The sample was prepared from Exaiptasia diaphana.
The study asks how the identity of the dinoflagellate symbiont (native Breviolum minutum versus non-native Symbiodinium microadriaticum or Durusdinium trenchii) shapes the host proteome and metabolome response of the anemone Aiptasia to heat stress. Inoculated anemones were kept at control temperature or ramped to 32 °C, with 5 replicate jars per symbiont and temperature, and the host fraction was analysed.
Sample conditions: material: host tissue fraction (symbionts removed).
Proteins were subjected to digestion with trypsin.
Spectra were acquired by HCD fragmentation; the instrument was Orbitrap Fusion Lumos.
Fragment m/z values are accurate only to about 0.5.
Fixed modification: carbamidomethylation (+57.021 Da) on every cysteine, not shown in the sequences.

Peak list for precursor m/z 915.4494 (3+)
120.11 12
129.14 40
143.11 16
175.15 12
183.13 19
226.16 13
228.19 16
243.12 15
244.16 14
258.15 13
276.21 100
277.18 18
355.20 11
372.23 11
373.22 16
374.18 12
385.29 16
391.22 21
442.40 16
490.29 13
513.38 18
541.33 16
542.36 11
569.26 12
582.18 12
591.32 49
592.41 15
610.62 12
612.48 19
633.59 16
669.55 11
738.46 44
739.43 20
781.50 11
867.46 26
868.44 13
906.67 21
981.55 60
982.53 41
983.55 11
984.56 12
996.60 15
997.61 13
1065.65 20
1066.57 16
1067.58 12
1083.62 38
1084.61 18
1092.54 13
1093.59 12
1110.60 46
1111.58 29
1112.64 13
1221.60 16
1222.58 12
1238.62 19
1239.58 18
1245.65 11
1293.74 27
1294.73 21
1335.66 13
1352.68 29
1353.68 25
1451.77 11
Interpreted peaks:
- 175.15: y1 +R
- 276.21: y2 +T
- 391.22: y3 +D
- 490.29: y4 +V
- 591.32: y5 +T
- 738.46: y6 +F
- 867.46: y7 +E
- 981.55: y8 +N
- 1110.60: y9 +E
- 1238.62: y10 +Q
- 1352.68: y11 +N
- 1451.77: y12 +V
- 228.19: b2 +VK
- 442.40: b4 +VD
- 612.48: b6 +GL
- 669.55: b7 +G
- 996.60: b10 +PDD
- 1083.62: b11 +S
- 1293.74: b13 +PI
- 373.22: y3-H2O
- 1092.54: y9-H2O
- 1221.60: y10-NH3
- 1335.66: y11-NH3
- 1065.65: b11-H2O
- 120.11: Imm-F
- 592.41: y5 iso1
- 739.43: y6 iso1
- 868.44: y7 iso1
- 982.53: y8 iso1
- 1084.61: b11 iso1
- 1111.58: y9 iso1
- 1222.58: y10-NH3 iso1
- 1239.58: y10 iso1
- 1294.73: b13 iso1
- 1353.68: y11 iso1
Putative peptide: VKVDGLGPDDSPIVNQENEFTVDTR
Assignment confidence: 99%
Theoretical neutral mass: 2743.3301 Da | Error: -1.3 ppm | Matched intensity: 67% | Bond coverage: 18 of 24 | Protein match: Calponin-homology (CH) domain-containing protein (A0A913WYH0) | Residues: 1732-1756 | Taxon: Exaiptasia diaphana | Observed mass: 2743.326 Da